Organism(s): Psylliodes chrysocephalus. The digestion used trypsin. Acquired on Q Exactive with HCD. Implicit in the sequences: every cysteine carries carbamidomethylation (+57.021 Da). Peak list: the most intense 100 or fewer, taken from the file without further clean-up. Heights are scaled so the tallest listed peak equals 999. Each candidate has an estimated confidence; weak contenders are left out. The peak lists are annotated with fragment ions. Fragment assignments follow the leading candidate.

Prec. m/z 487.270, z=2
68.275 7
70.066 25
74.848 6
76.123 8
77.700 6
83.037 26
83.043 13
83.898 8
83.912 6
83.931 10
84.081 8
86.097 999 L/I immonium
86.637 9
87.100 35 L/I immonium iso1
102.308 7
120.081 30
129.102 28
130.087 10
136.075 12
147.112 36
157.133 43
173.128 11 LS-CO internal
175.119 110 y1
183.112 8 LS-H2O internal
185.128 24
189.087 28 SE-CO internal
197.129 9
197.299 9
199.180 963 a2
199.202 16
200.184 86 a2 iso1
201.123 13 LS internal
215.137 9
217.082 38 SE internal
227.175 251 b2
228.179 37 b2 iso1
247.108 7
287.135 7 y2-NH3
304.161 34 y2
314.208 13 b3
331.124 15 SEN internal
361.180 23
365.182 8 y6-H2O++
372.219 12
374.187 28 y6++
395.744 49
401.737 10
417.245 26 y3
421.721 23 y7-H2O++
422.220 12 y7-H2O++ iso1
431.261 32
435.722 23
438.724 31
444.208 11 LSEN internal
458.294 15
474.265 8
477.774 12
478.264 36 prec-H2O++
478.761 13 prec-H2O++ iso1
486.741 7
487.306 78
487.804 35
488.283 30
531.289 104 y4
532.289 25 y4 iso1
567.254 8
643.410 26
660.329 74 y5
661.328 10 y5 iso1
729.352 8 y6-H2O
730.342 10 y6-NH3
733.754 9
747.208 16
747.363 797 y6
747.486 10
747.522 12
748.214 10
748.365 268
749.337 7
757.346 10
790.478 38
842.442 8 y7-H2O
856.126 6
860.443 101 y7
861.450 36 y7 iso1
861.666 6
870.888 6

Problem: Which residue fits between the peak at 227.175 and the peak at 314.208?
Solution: Here the gap is 87.033, a match for serine (S) with its residue mass of 87.032.

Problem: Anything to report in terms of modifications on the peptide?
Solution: Nope.

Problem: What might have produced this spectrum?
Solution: LLSENIER
Confidence: 99%
Close rivals: none found

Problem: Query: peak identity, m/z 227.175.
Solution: Ion: b2. m/z: 227.175. Corresponds to the first 2 residues (LL), charge 1+.

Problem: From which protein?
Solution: Malic enzyme (PSYICH_LOCUS2611, A0A9P0CCI7), residues 124 to 131.

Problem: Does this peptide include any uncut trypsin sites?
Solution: Zero.